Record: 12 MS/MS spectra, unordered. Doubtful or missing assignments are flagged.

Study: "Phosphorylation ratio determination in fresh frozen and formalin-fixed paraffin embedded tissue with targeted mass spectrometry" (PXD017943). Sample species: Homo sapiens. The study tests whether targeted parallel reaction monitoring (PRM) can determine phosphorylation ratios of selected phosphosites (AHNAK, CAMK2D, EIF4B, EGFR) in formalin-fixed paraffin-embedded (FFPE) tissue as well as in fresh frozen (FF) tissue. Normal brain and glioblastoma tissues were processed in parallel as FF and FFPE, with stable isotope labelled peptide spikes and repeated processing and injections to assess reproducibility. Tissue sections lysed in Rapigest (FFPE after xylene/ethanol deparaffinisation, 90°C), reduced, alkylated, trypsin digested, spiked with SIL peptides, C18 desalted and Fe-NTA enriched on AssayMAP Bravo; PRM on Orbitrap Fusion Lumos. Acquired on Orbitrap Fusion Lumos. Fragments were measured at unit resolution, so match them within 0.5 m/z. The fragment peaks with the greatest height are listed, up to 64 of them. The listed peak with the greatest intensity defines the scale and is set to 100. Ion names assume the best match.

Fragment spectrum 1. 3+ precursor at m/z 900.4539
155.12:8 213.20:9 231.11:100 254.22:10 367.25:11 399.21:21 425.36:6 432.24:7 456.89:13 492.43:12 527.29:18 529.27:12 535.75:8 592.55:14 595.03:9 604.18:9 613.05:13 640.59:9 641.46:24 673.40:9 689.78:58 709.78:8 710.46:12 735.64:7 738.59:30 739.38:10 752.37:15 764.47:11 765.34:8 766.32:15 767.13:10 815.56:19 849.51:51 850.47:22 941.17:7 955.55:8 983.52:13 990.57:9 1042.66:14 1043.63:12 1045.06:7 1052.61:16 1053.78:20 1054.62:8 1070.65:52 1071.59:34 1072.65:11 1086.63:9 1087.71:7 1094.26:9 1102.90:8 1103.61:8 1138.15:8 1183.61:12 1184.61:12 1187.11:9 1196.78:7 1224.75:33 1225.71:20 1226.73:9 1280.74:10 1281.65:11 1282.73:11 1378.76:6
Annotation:
254.22,b2
425.36,y9++
456.89,b10++
492.43,b11++
527.29,y5
535.75,b12++
613.05,b14++
673.40,b7
689.78,y14++
709.78,b16++
738.59,y15++
752.37,y8
815.56,y17++
849.51,y9
850.47,y9 isotope
955.55,a11
983.52,b11
1042.66,b23-H2O++ or a12
1052.61,b12-H2O
1070.65,b12
1071.59,b12 isotope
1086.63,y12-H3PO4 or b25-H3PO4++
1183.61,y13-H3PO4
1184.61,y12
1224.75,b14
1225.71,b14 isotope
1280.74,y14-H3PO4
1281.65,y13
1378.76,y14
Rank 1: RPPPGPAPAAASPGPPPPAS(ph)PPGAPASPR
Estimated confidence: high
Modifications: phosphorylation on S20
Theoretical neutral mass: 2698.3381 Da
Bond coverage: 12 of 28
Taxon: Homo sapiens

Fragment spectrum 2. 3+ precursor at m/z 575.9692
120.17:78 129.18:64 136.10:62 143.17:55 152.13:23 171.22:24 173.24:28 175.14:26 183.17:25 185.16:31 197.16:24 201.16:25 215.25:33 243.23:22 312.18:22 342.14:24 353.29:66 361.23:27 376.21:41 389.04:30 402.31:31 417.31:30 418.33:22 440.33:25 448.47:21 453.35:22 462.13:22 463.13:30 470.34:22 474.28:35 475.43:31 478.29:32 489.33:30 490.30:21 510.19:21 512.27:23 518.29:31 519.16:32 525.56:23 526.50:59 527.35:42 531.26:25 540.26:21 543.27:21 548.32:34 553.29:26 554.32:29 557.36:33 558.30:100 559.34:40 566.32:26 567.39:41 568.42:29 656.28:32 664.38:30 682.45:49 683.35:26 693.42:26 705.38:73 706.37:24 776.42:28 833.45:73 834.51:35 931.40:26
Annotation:
120.17,immonium F
175.14,y1
215.25,a2
243.23,b2
376.21,y3
402.31,y6++
440.33,a4
453.35,b9-H2O++
489.33,y4
558.30,y5-H3PO4
559.34,y5-H3PO4 isotope
656.28,y5
664.38,b6-H2O
682.45,b6
683.35,b6 isotope
693.42,y13-H3PO4++
705.38,y6-H3PO4
706.37,y6-H3PO4 isotope
776.42,b14++ or y7-H3PO4
931.40,y8
Rank 1: LEKPLTIGAFS(ph)LNSR
Estimated confidence: high
Modifications: phosphorylation on S11
Theoretical neutral mass: 1724.8862 Da
Bond coverage: 8 of 14
Taxon: Homo sapiens

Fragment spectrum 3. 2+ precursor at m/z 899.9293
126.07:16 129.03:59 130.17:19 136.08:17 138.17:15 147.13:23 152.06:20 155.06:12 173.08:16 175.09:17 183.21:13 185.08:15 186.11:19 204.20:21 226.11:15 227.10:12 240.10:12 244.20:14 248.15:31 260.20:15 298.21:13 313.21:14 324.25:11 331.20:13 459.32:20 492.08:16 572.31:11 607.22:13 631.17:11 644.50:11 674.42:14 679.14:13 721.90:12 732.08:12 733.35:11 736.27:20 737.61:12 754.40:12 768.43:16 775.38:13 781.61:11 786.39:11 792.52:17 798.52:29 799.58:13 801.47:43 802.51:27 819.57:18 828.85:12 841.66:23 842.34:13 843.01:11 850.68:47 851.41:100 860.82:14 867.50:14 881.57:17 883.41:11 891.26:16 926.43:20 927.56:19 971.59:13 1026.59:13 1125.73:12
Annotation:
129.03,y1-H2O
147.13,y1
260.20,y2
298.21,b3-NH3
459.32,y4
572.31,y5
768.43,b7-NH3
786.39,y14++
798.52,y7
799.58,y7 isotope
851.41,prec-H3PO4++
891.26,prec-H2O++
Rank 1: KVSS(ph)SSESEPELAQLK
Estimated confidence: very low
Next best: KVSSSSES(ph)EPELAQLK, very low; KVSSSS(ph)ESEPELAQLK, very low; KVSSS(ph)SESEPELAQLK, very low

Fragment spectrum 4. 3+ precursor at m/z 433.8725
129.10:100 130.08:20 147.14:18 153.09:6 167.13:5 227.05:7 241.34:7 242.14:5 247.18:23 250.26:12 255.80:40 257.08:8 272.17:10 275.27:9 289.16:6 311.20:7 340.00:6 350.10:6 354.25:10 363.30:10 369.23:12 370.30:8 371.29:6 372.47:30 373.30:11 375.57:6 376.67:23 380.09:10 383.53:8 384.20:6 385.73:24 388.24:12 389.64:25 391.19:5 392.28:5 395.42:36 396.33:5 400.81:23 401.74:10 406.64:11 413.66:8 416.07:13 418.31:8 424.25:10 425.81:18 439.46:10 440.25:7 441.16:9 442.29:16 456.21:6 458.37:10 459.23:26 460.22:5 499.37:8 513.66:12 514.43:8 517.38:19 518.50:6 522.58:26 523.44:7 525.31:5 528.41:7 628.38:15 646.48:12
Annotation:
129.10,y1-H2O
147.14,y1
272.17,b2-NH3
275.27,y2
289.16,b2
372.47,y6++
388.24,y3
459.23,b4-H3PO4
460.22,b4-H3PO4 isotope
499.37,y4-H2O
517.38,y4
518.50,y4 isotope
528.41,b9-H3PO4++
646.48,y5
Rank 1: KC(cam)ST(ph)PEEIKK
Estimated confidence: medium
Next best: KC(cam)S(ph)TPEEIKK, very low
Taxon: Homo sapiens

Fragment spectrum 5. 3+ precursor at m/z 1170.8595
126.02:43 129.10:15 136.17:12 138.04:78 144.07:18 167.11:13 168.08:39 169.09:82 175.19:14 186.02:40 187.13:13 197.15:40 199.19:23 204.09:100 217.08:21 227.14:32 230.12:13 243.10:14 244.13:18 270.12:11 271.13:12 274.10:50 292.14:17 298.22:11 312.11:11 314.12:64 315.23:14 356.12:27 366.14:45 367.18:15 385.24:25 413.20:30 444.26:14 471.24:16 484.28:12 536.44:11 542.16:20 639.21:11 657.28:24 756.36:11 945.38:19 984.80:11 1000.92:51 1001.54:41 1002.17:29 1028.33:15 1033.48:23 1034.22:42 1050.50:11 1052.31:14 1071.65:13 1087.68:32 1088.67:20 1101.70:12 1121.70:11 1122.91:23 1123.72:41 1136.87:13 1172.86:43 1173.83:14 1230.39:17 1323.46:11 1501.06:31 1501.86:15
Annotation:
175.19,y1
199.19,b2-H2O
217.08,b2
314.12,b3
413.20,b4
444.26,y3
639.21,b6
1001.54,y17-H3PO4++ or y26+++
1050.50,y17++
1052.31,y18-H3PO4++ or b10-NH3
1087.68,y19-H3PO4++
1136.87,y19++
1172.86,y21-H3PO4++
1230.39,y22-H3PO4++
1323.46,y24-H3PO4++
1501.06,y26++
Rank 1: TDPVPEEGEDVAATIS(ph)ATETLSEEEQEELRR
Estimated confidence: very low
Next best: TDPVPEEGEDVAATISATETLS(ph)EEEQEELRR, very low; TDPVPEEGEDVAATISATET(ph)LSEEEQEELRR, very low; TDPVPEEGEDVAATISAT(ph)ETLSEEEQEELRR, very low
Taxon: Homo sapiens

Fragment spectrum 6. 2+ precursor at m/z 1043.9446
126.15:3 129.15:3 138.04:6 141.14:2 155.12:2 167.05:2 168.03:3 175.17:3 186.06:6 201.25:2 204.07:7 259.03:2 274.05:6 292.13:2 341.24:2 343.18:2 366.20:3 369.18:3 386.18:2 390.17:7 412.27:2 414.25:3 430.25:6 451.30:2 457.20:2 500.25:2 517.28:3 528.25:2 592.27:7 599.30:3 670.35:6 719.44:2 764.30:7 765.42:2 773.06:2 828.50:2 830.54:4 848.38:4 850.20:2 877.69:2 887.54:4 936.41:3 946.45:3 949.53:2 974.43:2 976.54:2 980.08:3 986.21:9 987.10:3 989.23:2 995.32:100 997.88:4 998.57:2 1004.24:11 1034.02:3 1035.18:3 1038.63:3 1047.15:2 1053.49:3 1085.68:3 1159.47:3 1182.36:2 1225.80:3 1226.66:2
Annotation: no ion series assigned
Rank 1: unassigned

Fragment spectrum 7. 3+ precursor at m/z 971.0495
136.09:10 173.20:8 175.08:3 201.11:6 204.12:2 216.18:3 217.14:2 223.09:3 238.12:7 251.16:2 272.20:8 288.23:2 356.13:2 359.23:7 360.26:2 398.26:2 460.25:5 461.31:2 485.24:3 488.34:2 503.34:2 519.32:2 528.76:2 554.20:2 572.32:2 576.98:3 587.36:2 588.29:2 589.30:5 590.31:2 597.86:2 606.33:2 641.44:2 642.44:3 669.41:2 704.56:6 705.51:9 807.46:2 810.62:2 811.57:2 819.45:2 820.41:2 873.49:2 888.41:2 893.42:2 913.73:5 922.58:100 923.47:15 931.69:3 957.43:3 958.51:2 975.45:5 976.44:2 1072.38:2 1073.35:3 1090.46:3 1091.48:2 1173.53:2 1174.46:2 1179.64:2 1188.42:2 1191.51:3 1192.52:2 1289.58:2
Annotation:
136.09,immonium Y
173.20,a2
175.08,y1
201.11,b2
272.20,y2
359.23,y3
360.26,y3 isotope
460.25,y4
461.31,y4 isotope
485.24,b5-H2O
589.30,y5
642.44,b13-H2O++
888.41,y8-H3PO4
975.45,y9-H3PO4
976.44,y9-H3PO4 isotope
1073.35,y9
1090.46,y10-H3PO4
1091.48,y10-H3PO4 isotope
1188.42,y10
1191.51,y11-H3PO4
1192.52,y11-H3PO4 isotope
1289.58,y11
Rank 1: SISQSSTDSYSSAASYTDSS(ph)DDETSPR
Estimated confidence: medium
Next best: SISQSSTDSYSSAASYTDS(ph)SDDETSPR, very low
Taxon: Homo sapiens

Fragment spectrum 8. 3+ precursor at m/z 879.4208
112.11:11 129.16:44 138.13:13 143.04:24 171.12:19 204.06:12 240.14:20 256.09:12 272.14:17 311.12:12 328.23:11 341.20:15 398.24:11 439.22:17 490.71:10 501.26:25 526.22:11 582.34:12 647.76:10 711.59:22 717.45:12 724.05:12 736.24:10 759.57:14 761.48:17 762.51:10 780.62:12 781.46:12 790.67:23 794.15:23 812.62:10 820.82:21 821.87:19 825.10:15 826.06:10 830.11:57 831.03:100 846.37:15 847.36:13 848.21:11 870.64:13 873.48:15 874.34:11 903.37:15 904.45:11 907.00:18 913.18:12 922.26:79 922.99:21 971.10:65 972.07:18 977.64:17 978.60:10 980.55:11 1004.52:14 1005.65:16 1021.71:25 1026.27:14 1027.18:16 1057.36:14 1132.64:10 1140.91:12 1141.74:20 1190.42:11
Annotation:
143.04,a2
171.12,b2
240.14,b3-H2O
272.14,y2
490.71,y9++
582.34,y5
711.59,y6
790.67,y15++
825.10,y16-H3PO4++
922.26,y17++ or y18-H3PO4++
971.10,y18++
980.55,y9
1021.71,y20-H3PO4++
1057.36,b11 or y21-H3PO4++
1141.74,y22++
1190.42,y23++
Rank 1: AVSPAAAQPPS(ph)PSSAEKPGDEPGRPR
Estimated confidence: low
Next best: AVSPAAAQPPSPSS(ph)AEKPGDEPGRPR, very low; AVSPAAAQPPSPS(ph)SAEKPGDEPGRPR, very low
Taxon: Homo sapiens

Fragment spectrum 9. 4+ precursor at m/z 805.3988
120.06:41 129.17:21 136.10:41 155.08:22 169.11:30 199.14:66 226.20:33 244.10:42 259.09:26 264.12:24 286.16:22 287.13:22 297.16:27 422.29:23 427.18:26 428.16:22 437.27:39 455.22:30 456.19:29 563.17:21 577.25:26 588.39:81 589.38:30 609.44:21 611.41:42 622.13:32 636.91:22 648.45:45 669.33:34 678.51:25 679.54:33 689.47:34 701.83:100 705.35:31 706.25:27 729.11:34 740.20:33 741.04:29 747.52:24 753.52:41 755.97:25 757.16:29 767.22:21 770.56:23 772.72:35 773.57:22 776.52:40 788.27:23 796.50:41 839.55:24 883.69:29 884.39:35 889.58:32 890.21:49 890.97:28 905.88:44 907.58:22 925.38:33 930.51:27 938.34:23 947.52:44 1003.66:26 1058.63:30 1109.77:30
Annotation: no ion series assigned
Rank 1: not identified

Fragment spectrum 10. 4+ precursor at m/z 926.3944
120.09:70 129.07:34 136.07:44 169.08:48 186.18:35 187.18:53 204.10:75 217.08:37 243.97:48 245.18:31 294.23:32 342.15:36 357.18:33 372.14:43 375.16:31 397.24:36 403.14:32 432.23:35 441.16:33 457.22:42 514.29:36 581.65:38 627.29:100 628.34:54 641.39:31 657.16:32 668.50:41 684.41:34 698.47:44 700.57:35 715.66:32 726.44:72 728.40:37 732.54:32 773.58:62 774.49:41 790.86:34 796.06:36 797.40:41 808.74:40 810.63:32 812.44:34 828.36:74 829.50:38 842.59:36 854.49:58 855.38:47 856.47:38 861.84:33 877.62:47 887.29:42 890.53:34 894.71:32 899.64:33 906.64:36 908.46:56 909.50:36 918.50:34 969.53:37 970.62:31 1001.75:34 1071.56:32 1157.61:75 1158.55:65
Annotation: no ion series assigned
Rank 1: no confident match

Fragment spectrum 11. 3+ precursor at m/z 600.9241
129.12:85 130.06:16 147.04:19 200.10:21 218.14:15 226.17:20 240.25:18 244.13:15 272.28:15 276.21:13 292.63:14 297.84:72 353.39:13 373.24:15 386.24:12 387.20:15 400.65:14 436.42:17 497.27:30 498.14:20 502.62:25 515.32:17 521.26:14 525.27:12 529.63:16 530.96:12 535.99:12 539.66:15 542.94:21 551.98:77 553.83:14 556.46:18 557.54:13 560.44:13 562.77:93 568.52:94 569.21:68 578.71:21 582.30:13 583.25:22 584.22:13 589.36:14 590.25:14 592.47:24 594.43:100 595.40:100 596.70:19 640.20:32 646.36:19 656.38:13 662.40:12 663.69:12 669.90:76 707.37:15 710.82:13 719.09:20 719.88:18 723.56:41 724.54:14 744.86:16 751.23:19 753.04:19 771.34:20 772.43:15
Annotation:
272.28,y2
297.84,y5++
497.27,y4
521.26,b5-H2O
568.52,prec-H3PO4+++
594.43,y5
723.56,y6
724.54,y6 isotope
Rank 1: HQASDS(ph)ENEEPPKPR
Estimated confidence: medium
Next best: HQAS(ph)DSENEEPPKPR, very low
Taxon: Homo sapiens

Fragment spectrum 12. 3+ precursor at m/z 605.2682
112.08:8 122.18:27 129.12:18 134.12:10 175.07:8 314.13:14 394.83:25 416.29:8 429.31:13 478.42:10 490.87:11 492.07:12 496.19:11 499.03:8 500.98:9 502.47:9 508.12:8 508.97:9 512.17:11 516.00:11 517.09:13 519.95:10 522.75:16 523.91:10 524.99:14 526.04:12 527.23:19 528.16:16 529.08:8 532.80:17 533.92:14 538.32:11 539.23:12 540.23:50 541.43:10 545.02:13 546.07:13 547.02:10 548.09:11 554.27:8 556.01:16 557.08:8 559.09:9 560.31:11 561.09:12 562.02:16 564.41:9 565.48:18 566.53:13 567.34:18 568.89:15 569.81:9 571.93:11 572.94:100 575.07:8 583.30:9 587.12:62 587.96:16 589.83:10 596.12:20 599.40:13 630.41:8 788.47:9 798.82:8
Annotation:
175.07,y1
394.83,y7++
478.42,y8++
496.19,b4
572.94,prec-H3PO4+++
599.40,prec-H2O+++
788.47,y7
Rank 1: TEKHS(ph)PVS(ph)PSAKTER
Estimated confidence: fairly high
Next best: T(ph)EKHSPVS(ph)PSAKTER, very low
Modifications: phosphorylation on S5 and phosphorylation on S8
Theoretical neutral mass: 1812.7809 Da
Bond coverage: 4 of 14
Taxon: Homo sapiens